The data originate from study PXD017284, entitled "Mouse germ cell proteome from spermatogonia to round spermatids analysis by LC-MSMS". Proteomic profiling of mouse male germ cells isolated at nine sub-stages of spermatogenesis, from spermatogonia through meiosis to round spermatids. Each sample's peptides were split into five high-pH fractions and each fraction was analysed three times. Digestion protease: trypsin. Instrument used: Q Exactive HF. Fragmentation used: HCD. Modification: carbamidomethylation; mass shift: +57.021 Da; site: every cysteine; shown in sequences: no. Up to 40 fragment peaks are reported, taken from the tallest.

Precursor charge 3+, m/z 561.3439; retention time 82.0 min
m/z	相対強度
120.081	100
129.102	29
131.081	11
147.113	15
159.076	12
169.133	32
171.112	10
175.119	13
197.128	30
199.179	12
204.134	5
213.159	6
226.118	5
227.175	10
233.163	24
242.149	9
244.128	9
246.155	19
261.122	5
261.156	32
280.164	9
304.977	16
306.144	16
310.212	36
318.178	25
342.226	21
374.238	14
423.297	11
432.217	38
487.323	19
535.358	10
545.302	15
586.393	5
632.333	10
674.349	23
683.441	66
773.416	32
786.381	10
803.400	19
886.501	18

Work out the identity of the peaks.
147.113: y1 | 261.156: y2 | 131.081: y2(2+) | 374.238: y3 | 487.323: y4 | 586.393: y5 | 683.441: y6 | 342.226: y6(2+) | 674.349: b6 | 773.416: b7 | 886.501: b8 | 129.102: y1-H2O | 244.128: y2-NH3 | 310.212: int. LPV | 423.297: int. VLLP

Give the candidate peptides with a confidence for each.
{"VKDSMLVLLPVLLNK": "99%"}

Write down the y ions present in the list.
y1, y2, y3, y4, y5 and y6.

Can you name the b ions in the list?
b6, b7 and b8.

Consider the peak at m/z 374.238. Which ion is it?
The signal at m/z 374.238 corresponds to y3, namely the last 3 residues (LNK), charge 1+.

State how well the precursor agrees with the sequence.
By calculation the m/z is 561.3477, which means an error of -6.7 ppm.